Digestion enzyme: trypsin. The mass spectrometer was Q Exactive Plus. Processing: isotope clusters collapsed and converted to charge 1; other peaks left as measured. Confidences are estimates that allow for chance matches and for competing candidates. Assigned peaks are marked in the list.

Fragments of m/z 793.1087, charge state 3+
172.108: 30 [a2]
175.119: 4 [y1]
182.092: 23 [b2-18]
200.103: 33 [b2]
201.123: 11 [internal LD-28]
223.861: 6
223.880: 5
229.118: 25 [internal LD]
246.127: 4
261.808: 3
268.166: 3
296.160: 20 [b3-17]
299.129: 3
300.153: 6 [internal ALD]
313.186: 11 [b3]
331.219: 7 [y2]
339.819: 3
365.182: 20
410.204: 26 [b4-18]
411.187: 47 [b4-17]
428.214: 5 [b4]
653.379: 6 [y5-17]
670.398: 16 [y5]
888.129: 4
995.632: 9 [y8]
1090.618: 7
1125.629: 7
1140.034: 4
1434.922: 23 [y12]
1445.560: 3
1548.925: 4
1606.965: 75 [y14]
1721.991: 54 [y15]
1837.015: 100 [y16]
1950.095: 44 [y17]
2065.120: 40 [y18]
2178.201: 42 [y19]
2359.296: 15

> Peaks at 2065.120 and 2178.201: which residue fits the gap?
Taking the difference yields 113.081, in agreement with leucine or isoleucine (L/I), residue mass 113.084.

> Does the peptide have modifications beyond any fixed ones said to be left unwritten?
No.

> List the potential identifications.
QALDIDDGDLVQVIVIPIERR 99%